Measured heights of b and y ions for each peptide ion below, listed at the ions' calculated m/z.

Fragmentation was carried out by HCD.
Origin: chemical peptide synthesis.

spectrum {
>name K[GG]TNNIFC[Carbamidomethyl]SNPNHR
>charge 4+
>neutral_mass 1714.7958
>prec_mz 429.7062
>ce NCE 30
       m/z     I(rel)        Ion
--------------------------------
   523.274     100.00         y4
   724.349      85.99         y6
   572.279      81.01         b4
   442.693      60.99      y7^2+
   516.227      56.01      y8^2+
   637.316      31.01         y5
   175.119      27.00         y1
   884.379      25.00         y7
   458.236      18.01         b3
   262.140      14.00      y4^2+
   344.193      13.00         b2
   312.178      12.00         y2
   426.221      11.00         y3
   685.363      11.00         b5
   362.678       8.00      y6^2+
   286.643       5.00      b4^2+
  1031.448       4.00         y8
}

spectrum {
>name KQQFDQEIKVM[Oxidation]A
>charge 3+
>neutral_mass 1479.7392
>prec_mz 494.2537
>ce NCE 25
       m/z     I(rel)        Ion
--------------------------------
   577.338     100.00         y5
   647.315      68.02         b5
   706.380      66.02         y6
   464.254      58.98         y4
   385.219      47.00         b3
   775.373      29.00         b6
   532.288      28.00         b4
   622.835      27.00     b10^2+
   324.161      26.00      b5^2+
   904.416      18.01         b7
   452.712      17.00      b7^2+
   336.159      16.00         y3
   237.090      14.00         y2
   696.353      14.00     b11^2+
   388.190      11.00      b6^2+
   257.161       9.00         b2
   289.173       9.00      y5^2+
   417.723       9.00      y7^2+
   834.439       9.00         y7
  1017.500       6.00         b8
   548.771       3.00      y9^2+
   573.301       3.00      b9^2+
}

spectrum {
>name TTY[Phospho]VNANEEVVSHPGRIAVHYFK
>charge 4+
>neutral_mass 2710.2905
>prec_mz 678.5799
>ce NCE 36
       m/z     I(rel)        Ion
--------------------------------
   755.917     100.00     y13^2+
  1187.668      99.02        y10
   706.383      85.99     y12^2+
   446.132      77.00         b3
   805.452      68.02     y14^2+
   545.201      66.99         b4
   294.181      64.99         y2
   594.338      64.99     y10^2+
   659.244      62.01         b5
   147.113      56.98         y1
   457.245      56.98         y3
   730.281      48.00         b6
   869.973      45.00     y15^2+
   203.103      40.99         b2
   662.867      32.01     y11^2+
   991.516      21.00     y17^2+
   934.494      18.99     y16^2+
   844.324      15.00         b7
  1411.759      15.00        y12
   973.366      12.00         b8
  1090.616      12.00         y9
   693.372      11.00         y5
   764.409       9.00         y6
   537.304       8.00     y14^3+
  1324.727       8.00        y11
   545.811       6.00      y9^2+
}

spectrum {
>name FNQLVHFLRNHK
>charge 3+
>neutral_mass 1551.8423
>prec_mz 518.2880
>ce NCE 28
       m/z     I(rel)        Ion
--------------------------------
   703.394     100.00     y11^2+
   646.373      98.00     y10^2+
   582.343      60.01      y9^2+
   525.801      47.00      y8^2+
   476.267      36.01      y7^2+
   262.119      32.01         b2
   390.177      14.00         b3
   814.468      12.00         y6
   147.113      10.00         y1
   951.527       9.00         y7
   407.738       6.00      y6^2+
   667.400       6.00         y5
   503.261       4.00         b4
   554.316       4.00         y4
   284.172       3.00         y2
   500.274       3.00      b8^2+
  1050.596       3.00         y8
   398.215       2.00         y3
   635.346       2.00     b10^2+
}

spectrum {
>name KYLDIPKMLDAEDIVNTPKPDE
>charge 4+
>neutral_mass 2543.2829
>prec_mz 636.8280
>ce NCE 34
       m/z     I(rel)        Ion
--------------------------------
   766.887     100.00     b13^2+
   585.288      42.99         y5
   360.140      38.99         y3
   633.361      35.01         b5
   800.378      29.00         y7
   148.060      17.00         y1
   520.277      12.00         b4
   686.336      12.00         y6
   823.429      11.00     b14^2+
   609.334      10.00     b10^2+
   709.373       9.00     b12^2+
   899.447       8.00         y8
   488.235       7.00         y4
   644.852       7.00     b11^2+
   293.148       6.00      y5^2+
   405.250       6.00         b3
   292.166       5.00         b2
   263.087       4.00         y2
   872.963       3.00     b15^2+
   343.671       2.00      y6^2+
   551.820       2.00      b9^2+
   730.413       2.00         b6
   858.508       2.00         b7
   989.549       1.00         b8
  1102.633       1.00         b9
}

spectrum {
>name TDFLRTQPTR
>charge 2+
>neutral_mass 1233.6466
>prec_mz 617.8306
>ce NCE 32
       m/z     I(rel)        Ion
--------------------------------
   509.793     100.00      y8^2+
   175.119      18.99         y1
   602.326      13.00         y5
   862.442      10.00         b7
   217.082       9.00         b2
   501.278       9.00         y4
   364.150       7.00         b3
   373.219       7.00         y3
  1060.542       5.00         b9
   567.307       3.00      y9^2+
   633.336       3.00         b5
   436.259       2.00      y7^2+
   379.717       1.00      y6^2+
   734.383       1.00         b6
}

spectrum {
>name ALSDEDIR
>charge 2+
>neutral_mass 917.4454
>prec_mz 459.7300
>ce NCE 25
       m/z     I(rel)        Ion
--------------------------------
   734.332     100.00         y6
   185.128      25.00         b2
   288.203      17.00         y2
   647.299      12.00         y5
   532.273       8.00         y4
   424.211       4.00      y7^2+
   367.669       3.00      y6^2+
   403.230       3.00         y3
   175.119       2.00         y1
   272.160       2.00         b3
   847.416       2.00         y7
}

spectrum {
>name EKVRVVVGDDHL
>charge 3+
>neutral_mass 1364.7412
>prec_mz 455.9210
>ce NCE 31
       m/z     I(rel)        Ion
--------------------------------
   556.236     100.00         y5
   655.305      81.98         y6
   554.809      64.01     y10^2+
   269.161      32.01         y2
   384.188      29.00         y3
   505.275      22.00      y9^2+
   618.857      14.00     y11^2+
   356.229      12.00      b6^2+
   612.383      10.00         b5
   499.215       9.00         y4
   711.451       9.00         b6
   754.373       9.00         y7
   549.301       7.00     b10^2+
   132.102       6.00         y1
   617.831       6.00     b11^2+
   328.156       5.00      y6^2+
   513.314       4.00         b4
   257.161       3.00      b4^2+
}